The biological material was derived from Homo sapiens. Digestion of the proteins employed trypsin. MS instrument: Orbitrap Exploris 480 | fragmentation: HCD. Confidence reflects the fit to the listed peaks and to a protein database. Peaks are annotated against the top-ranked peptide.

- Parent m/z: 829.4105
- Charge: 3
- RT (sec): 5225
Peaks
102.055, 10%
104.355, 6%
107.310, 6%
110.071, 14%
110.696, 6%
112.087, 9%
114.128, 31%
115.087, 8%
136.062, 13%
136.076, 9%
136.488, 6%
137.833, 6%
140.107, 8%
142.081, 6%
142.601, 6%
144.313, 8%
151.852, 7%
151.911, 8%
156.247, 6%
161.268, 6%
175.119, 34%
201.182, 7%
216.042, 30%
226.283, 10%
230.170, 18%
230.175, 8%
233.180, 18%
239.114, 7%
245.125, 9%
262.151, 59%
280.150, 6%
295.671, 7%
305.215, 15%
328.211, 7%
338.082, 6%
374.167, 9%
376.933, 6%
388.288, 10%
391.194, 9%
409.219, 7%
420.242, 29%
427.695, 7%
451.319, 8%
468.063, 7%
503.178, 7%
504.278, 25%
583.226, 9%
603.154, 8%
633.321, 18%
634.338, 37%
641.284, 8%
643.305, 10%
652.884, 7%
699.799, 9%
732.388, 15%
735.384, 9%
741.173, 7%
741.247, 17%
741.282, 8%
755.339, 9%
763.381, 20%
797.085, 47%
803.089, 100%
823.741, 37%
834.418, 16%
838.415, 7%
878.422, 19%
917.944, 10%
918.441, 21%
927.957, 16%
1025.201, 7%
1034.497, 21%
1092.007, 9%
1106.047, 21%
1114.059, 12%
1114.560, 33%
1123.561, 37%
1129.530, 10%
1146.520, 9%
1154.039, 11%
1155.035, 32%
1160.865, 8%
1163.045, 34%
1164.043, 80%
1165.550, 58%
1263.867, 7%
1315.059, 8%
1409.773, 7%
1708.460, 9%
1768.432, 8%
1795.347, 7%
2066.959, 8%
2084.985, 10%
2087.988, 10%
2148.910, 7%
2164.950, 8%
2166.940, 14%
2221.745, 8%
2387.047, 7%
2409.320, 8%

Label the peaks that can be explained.
E immonium at 102.055, R-NH3 immonium at 112.087, Y immonium at 136.076, y1+ at 175.119, Y(ph) immonium at 216.042, y2-NH3+ at 245.125, y2+ at 262.151, whole tag at 305.215, y3-NH3+ at 374.167, y3+ at 391.194, b1+ at 420.242, y4+ at 504.278, y5+ at 633.321, b3+ at 634.338, y6+ at 732.388, a4+ at 735.384, b4+ at 763.381, p-NH3+++ at 823.741, b5+ at 834.418, y12-H2O++ at 917.944, b10-H2O++ at 918.441, y9+ at 1409.773

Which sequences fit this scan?
[+304.2071]-DVDEAY[+79.9663]MNK[+304.2071]VELESR (high)